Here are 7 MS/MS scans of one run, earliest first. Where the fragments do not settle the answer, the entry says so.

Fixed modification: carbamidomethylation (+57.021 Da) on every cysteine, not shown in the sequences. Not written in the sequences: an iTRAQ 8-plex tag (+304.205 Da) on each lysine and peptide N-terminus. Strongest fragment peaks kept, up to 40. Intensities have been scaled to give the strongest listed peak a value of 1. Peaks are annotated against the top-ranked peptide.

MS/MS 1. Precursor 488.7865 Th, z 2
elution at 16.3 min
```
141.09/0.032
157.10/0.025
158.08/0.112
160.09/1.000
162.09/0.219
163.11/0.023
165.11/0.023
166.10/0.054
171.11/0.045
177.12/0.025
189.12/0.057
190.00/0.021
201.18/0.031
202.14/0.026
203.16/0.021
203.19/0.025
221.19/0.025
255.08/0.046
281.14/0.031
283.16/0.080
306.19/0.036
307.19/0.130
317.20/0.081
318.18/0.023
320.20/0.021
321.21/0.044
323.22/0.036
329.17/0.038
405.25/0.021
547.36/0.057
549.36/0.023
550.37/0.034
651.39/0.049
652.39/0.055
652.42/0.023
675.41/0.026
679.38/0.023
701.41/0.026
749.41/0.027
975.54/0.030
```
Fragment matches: none made
ID: no confident match

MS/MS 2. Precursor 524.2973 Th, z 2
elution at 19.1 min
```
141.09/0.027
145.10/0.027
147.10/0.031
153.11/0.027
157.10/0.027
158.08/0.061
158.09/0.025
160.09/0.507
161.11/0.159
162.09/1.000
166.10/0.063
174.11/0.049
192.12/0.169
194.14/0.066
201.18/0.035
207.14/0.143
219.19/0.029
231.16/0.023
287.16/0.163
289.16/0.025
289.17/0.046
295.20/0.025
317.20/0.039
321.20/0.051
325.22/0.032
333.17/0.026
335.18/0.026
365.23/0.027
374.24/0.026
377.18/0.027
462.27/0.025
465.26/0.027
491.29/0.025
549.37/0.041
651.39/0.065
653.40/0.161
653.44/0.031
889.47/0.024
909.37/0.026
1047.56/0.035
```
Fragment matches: none made
ID: unidentified

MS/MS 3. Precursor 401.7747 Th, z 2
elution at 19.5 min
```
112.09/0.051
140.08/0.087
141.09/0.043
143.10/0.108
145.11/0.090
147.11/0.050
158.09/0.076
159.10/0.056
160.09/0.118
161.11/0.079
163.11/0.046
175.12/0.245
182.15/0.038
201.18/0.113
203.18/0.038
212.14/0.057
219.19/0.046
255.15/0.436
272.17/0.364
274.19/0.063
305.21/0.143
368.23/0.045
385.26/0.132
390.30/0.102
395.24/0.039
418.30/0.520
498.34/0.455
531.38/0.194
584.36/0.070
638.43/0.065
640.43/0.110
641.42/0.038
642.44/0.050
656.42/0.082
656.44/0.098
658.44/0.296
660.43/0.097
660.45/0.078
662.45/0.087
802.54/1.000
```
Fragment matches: none made
ID: unassigned

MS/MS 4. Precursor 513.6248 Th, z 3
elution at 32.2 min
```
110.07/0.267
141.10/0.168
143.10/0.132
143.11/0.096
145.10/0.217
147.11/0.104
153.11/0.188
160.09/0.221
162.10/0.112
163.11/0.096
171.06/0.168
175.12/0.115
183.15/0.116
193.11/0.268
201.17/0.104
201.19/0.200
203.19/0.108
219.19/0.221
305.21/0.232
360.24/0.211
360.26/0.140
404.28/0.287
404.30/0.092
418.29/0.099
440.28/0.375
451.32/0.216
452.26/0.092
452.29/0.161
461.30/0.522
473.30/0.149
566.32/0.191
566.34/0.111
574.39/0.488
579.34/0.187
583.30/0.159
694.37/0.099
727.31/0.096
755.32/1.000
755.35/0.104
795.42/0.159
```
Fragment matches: none made
ID: unknown

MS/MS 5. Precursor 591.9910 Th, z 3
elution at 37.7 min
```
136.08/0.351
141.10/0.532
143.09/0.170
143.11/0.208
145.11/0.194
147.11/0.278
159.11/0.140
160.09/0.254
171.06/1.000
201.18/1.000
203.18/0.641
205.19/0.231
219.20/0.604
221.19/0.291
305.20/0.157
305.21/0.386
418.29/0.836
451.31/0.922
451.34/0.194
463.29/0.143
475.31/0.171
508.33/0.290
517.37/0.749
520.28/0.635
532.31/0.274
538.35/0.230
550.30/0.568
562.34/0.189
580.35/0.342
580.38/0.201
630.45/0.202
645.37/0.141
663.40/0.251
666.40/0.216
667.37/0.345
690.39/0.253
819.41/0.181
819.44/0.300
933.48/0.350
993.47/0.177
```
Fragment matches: none made
ID: unassigned

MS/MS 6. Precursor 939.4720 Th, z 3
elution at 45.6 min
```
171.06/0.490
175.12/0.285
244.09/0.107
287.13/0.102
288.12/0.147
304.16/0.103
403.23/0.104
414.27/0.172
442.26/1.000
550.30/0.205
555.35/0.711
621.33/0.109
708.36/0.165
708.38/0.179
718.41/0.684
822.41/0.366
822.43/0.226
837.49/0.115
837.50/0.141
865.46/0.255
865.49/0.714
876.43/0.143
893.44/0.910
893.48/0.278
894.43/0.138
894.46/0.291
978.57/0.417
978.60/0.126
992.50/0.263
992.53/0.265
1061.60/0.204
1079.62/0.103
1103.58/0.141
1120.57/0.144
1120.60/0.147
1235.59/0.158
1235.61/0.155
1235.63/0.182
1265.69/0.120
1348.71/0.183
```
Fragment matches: none made
ID: no confident match

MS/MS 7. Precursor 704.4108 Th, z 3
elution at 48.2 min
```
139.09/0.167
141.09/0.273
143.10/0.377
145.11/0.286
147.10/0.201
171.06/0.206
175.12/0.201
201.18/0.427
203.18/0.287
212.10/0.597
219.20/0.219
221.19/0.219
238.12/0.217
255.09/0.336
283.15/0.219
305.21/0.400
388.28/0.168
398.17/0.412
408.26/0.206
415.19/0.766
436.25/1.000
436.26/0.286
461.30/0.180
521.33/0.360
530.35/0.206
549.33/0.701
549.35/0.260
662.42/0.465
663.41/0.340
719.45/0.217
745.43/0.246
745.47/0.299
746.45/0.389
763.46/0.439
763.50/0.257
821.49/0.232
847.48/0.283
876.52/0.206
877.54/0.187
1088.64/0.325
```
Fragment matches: none made
ID: no confident match

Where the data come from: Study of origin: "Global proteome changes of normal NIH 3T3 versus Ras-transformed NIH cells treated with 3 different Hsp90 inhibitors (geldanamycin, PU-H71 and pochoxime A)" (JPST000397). In terms of species, the sample is from Mus musculus. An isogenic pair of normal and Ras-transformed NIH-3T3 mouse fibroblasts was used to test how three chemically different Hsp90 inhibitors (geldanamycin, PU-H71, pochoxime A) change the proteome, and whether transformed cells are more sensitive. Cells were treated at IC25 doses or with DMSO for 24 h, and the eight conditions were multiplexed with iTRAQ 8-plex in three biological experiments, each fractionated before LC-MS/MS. Cell pellets after 24 h inhibitor or DMSO treatment; tryptic digestion, iTRAQ 8-plex labelling, peptide fractionation, LC-MS/MS on TripleTOF 5600, quantification with ProteinPilot. Experimental condition: material: cultured fibroblast cells; time: 24 h treatment; medium: DMEM with 10% fetal bovine serum; mixed in run: normal NIH-3T3 and Ras-transformed NIH-3T3 cells treated with vehicle (DMSO), geldanamycin, PU-H71 or pochoxime A. The protease here was trypsin. Tandem mass spectra were obtained on TripleTOF 5600.